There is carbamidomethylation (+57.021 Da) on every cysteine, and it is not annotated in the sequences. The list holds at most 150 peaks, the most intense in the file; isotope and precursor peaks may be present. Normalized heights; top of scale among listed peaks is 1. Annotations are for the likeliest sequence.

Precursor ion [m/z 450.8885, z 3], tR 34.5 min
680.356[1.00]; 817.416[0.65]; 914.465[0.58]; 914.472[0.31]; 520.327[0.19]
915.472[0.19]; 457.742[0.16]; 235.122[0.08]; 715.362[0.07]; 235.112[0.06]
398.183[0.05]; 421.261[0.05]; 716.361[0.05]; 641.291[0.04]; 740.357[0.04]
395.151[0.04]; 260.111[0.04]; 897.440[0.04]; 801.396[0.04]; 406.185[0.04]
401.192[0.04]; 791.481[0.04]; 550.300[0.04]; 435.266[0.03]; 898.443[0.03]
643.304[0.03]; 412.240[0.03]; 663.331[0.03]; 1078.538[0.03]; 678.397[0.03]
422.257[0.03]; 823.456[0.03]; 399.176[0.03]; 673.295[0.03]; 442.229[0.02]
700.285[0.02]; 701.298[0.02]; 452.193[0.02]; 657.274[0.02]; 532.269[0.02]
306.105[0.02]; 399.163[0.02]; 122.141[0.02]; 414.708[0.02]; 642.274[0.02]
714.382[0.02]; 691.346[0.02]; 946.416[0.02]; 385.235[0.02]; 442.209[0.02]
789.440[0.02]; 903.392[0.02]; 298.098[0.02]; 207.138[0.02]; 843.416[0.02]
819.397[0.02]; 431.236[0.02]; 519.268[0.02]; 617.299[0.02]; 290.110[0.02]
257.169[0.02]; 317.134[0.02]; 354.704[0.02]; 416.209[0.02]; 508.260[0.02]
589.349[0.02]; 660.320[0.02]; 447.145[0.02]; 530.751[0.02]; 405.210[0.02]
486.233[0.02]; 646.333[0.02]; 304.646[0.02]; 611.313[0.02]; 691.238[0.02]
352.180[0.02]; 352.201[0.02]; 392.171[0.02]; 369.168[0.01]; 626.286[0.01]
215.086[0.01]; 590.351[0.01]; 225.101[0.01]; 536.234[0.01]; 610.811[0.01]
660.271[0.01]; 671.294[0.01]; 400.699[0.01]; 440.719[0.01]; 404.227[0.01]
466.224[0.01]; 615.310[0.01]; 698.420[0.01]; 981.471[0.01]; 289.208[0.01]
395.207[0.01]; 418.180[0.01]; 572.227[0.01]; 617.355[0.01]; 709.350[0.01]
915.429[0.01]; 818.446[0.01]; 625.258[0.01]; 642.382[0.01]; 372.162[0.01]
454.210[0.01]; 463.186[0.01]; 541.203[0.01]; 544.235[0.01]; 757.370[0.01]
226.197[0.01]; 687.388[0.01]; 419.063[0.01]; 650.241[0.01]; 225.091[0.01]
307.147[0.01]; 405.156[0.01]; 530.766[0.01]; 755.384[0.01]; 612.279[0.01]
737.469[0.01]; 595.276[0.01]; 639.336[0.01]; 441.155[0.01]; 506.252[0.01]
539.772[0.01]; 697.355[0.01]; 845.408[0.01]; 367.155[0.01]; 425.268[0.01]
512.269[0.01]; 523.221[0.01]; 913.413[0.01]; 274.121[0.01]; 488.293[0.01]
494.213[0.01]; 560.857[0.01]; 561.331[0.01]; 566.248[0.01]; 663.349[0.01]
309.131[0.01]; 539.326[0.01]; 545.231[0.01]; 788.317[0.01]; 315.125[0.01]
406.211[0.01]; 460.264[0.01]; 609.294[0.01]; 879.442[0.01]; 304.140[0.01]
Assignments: {"421.261": "y3", "520.327": "y4", "680.356": "y5", "817.416": "y6", "914.465": "y7", "457.742": "y7^2", "274.121": "b3", "671.294": "b6", "404.227": "y3-NH3", "663.331": "y5-NH3", "400.699": "y6-NH3^2", "897.440": "y7-NH3", "530.751": "y8-NH3^2", "643.304": "a6", "235.122": "int. PH", "298.098": "int. HC", "395.151": "int. PHC", "398.183": "int. YPH", "544.235": "int. HCVF", "641.291": "int. PHCVF", "740.357": "int. PHCVFV", "898.443": "y7-NH3+i", "915.472": "y7+i"}
Best match: MAAYPHCVFVR
Conf.: high, 98%
Also possible: nothing close
Formula: C61H91N17O14S2
Mass error: +4.7 ppm
Matched intensity: 57%
Backbone bonds with an ion: 6 of 10
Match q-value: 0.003

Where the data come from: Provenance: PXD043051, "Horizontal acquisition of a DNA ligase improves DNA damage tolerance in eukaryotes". The sample was prepared from Adineta vaga. enzyme=trypsin. The data come from timsTOF Pro.